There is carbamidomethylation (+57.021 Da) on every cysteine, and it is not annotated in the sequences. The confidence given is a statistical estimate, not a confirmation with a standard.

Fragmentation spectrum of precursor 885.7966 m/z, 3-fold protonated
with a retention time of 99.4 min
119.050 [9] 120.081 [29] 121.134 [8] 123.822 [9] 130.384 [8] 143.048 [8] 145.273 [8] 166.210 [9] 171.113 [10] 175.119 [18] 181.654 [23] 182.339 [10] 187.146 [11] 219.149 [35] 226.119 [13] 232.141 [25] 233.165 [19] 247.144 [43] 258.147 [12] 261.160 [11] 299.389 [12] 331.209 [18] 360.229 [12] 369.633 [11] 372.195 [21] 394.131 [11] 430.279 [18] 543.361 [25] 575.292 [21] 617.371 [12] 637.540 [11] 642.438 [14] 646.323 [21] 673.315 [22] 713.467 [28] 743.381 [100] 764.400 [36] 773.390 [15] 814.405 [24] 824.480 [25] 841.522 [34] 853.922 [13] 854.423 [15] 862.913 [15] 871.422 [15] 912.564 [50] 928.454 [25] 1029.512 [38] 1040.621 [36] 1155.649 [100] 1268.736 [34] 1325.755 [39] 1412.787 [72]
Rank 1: FLEQLGILQPTDTGITNAPAGSAQGR
Reliability: high, 90%
Runners-up: none found
Mods: none
Elemental formula: C115H187N33O39
Calculated monoisotopic mass: 2654.3664 Da
Error: +0.6 ppm
Explained intensity: 31%
Bond coverage: 10 of 25
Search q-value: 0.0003
Protein match: Peptidoglycan endopeptidase RipA (ripA, O53168)
Order taken from the database: F1-L2, E3-L8, Q9-I15, G21-Q24
Assignments:
| m/z | ion |
|---|---|
| 120.08 | Imm-F |
| 175.12 | y1 |
| 226.12 | internal PAG |
| 232.14 | y2 |
| 233.17 | a2 |
| 261.16 | b2 |
| 372.20 | y8++ |
| 575.29 | y6 |
| 646.32 | y7 |
| 743.38 | y8 |
| 814.41 | y9 |
| 862.91 | y18-NH3++ |
| 871.42 | y18++ |
| 928.45 | y10 |
| 1029.51 | y11 |
Further peaks fit a co-eluting peptide: VFISGIDQAQAVLVVGR/2 at m/z 886.51, with b2 247.14, y3 331.21, b3 360.23, y4 430.28, y5 543.36, y7 713.47, y8 841.52, y9 912.56, y10 1040.62, y11 1155.65, y12 1268.74, y13 1325.76, y14 1412.79

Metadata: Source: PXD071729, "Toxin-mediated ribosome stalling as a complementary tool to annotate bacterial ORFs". The sample analysed here came from Mycobacterium tuberculosis H37Rv. Enzyme: trypsin. The experiment used Orbitrap Eclipse as its mass spectrometer.